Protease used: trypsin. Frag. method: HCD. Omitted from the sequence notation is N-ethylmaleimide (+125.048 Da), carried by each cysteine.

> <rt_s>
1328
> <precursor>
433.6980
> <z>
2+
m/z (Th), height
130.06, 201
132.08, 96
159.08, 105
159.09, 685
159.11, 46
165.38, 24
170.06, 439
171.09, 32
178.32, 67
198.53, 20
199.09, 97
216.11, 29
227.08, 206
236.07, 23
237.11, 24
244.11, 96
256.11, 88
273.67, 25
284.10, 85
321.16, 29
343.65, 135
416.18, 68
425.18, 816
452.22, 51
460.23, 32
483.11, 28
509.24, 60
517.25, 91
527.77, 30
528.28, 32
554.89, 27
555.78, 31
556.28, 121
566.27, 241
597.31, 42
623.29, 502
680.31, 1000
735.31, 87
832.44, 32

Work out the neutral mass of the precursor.
It is 865.381 Da, since (m/z − 1.00728) × 2 gives that value.

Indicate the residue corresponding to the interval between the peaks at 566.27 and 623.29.
The match is glycine (G): gap 57.02, residue mass 57.02.

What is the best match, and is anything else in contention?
{"WGGGGGGRY": "very strong, 99%"}

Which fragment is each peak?
452.22 = y4 | 509.24 = y5 | 566.27 = y6 | 623.29 = y7 | 680.31 = y8 | 244.11 = b2 | 321.16 = y2-NH3 | 216.11 = a2 | 425.18 = parent-NH3²⁺ | 159.09 = Imm-W

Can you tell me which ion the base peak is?
m/z: 680.31 | Ion: y8 | Description: the last 8 residues (GGGGGGRY), charge 1+

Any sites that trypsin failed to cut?
Yes; the enzyme missed 1, after R8.

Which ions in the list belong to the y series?
y4, y5, y6, y7 and y8.

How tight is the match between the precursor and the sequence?
The mass error is -1.9 ppm, as the calculated m/z is 433.6988.